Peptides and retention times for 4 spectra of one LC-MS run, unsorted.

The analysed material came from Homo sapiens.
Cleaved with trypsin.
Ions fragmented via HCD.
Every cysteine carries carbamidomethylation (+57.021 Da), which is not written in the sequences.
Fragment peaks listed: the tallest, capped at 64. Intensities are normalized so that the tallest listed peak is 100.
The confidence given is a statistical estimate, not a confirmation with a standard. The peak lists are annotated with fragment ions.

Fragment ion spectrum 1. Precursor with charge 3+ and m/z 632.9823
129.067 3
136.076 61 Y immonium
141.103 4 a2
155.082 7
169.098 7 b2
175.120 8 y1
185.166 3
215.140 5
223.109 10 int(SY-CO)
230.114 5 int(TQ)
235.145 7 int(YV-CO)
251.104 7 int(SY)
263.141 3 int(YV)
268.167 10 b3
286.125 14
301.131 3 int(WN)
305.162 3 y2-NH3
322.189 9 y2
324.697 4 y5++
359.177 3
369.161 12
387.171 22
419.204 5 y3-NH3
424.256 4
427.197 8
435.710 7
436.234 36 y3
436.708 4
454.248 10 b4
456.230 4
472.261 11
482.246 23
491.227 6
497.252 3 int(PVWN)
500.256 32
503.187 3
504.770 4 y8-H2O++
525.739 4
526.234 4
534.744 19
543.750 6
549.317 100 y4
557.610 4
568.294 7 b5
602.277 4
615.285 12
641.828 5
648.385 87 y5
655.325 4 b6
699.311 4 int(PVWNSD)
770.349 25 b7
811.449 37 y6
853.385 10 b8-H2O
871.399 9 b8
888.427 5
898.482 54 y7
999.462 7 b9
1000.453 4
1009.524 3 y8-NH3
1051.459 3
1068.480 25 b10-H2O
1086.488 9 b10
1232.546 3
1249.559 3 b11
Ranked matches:
1. APVWNSDTQSYVLNFR [very strong, 99%]
Retention time: 60.4 min

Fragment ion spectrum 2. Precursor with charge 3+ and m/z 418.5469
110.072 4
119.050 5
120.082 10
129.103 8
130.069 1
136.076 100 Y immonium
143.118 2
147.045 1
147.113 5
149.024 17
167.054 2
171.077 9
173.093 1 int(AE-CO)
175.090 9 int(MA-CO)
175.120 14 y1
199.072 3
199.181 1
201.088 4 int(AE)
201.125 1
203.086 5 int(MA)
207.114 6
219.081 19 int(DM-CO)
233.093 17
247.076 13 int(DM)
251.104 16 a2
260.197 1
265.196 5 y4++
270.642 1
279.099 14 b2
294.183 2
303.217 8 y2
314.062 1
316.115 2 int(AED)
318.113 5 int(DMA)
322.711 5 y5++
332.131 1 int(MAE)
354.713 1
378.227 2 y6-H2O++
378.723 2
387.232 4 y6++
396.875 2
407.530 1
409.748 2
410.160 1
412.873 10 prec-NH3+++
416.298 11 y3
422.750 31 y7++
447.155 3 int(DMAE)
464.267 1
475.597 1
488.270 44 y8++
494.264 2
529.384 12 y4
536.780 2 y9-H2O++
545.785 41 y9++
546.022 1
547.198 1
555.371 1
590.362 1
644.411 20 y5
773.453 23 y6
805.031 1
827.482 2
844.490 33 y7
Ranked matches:
1. YDMAEDLLKR [very strong, 99%]
Retention time: 43.3 min

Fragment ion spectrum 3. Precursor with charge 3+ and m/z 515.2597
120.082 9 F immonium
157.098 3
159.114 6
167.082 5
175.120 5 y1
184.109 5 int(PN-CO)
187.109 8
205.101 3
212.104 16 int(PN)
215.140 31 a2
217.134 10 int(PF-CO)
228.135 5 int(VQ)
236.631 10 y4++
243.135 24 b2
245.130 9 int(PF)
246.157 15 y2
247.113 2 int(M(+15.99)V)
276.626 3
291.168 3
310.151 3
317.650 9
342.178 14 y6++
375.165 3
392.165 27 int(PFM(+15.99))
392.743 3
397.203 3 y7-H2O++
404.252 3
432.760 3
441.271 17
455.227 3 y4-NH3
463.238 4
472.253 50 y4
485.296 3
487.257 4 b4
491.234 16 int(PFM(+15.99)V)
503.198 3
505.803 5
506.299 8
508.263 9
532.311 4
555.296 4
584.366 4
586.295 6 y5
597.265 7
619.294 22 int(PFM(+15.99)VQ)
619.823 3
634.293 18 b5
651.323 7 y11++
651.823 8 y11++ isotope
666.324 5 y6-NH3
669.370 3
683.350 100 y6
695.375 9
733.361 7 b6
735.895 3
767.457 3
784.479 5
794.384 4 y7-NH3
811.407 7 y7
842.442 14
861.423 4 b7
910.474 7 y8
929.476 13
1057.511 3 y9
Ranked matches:
1. LEPFM(+15.99)VQPNPEAR [very strong, 99%]
Retention time: 41.3 min

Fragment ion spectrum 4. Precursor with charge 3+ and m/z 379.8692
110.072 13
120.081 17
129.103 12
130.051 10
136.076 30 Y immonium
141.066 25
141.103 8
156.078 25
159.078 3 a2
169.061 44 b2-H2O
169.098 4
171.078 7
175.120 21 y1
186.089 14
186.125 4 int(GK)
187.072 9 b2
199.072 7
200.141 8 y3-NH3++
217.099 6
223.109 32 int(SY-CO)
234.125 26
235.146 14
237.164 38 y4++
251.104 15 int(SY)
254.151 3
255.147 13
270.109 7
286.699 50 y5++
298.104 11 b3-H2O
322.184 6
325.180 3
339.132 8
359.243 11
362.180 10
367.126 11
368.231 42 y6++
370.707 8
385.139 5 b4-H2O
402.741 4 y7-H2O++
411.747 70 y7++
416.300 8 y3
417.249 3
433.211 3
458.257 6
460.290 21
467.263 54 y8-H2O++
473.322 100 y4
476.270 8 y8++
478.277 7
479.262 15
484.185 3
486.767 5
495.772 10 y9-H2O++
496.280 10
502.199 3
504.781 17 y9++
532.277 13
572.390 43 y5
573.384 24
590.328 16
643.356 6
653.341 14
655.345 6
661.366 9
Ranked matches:
1. EGESYVGKLR [very strong, 99%]
Retention time: 29.7 min